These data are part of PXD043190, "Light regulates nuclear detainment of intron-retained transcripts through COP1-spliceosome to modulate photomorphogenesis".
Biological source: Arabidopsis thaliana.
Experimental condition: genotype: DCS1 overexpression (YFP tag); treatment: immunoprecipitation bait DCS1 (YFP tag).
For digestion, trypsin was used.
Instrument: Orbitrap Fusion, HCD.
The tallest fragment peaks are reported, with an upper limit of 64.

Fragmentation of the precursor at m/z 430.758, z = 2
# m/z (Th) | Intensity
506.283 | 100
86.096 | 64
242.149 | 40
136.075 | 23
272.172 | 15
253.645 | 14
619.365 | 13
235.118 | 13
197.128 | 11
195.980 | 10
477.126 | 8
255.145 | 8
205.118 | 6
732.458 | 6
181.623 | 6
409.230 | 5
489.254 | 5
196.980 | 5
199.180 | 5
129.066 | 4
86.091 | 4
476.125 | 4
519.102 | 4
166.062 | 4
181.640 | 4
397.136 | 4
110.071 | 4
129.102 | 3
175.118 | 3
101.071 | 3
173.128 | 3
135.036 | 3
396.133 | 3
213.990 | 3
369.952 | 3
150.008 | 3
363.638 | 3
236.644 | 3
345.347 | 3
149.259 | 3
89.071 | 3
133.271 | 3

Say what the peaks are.
175.118 y1
272.172 y2
409.230 y3
506.283 y4
253.645 y4 2+
619.365 y5
129.066 b2
242.149 b3
255.145 y2-NH3
489.254 y4-NH3
101.071 a2
235.118 internal-PH
86.096 imm(L/I)
110.071 imm(H)

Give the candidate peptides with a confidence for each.
GALLPHPR [99%]

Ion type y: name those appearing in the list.
y1, y2, y3, y4 and y5.

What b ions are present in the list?
b2 and b3.

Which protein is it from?
Trifunctional UDP-glucose 4,6-dehydratase/UDP-4-keto-6-deoxy-D-glucose 3,5-epimerase/UDP-4-keto-L-rhamnose-reductase RHM1 (RHM1, Q9SYM5), residues 331 to 338; number of other genes with the same peptide: 4.

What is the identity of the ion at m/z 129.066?
mz=129.066; ion=b2; description=the first 2 residues (GA), charge 1+